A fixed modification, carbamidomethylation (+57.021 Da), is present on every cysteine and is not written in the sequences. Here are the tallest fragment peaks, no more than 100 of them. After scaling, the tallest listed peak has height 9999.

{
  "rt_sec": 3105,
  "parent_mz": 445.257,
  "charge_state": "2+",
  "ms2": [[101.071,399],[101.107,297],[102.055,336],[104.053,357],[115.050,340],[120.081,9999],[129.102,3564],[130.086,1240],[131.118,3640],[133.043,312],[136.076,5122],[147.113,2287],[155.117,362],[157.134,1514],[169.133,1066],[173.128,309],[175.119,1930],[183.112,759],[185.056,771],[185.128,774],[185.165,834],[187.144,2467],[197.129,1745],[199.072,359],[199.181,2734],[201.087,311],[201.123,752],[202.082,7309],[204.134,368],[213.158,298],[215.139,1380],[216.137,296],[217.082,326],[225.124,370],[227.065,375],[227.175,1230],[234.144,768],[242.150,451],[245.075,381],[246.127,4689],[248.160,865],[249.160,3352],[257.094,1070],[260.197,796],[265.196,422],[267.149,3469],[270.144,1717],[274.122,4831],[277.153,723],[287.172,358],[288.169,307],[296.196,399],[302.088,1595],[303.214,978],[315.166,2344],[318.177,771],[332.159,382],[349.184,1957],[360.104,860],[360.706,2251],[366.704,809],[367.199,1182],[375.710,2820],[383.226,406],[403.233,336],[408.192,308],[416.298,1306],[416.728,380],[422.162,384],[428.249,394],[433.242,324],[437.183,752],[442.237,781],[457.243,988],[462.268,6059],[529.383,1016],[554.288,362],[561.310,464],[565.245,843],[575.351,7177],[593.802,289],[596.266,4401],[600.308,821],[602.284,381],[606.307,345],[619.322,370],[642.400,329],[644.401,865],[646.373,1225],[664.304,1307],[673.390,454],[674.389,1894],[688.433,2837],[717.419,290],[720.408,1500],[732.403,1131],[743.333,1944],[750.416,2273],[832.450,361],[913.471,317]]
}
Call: SNILLSSR
Estimated confidence: fair, 65%
Runners-up: something else (speculative, 35%)
Measured neutral mass: 888.499 Da
Fragment matches:
* 202.082 = b2
* 575.351 = y5
* 462.268 = y4
* 688.433 = y6
* 315.166 = b3
* 349.184 = y3
* 175.119 = y1
* 185.056 = b2-NH3
* 428.249 = b4
* 332.159 = y3-NH3
* 287.172 = a3

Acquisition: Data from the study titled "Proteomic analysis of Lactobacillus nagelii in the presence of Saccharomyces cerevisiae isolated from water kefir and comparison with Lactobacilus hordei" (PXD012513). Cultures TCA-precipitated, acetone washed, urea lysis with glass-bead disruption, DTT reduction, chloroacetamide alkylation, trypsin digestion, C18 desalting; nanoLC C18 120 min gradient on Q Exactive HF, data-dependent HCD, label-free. Recorded for this sample: organism: Liquorilactobacillus hordei; strain: TMW 1.1822; material: whole culture cells; treatment: none (single culture); time: 10 hour; medium: water kefir medium. Protein cleavage by trypsin. Measured on Q Exactive HF (HCD).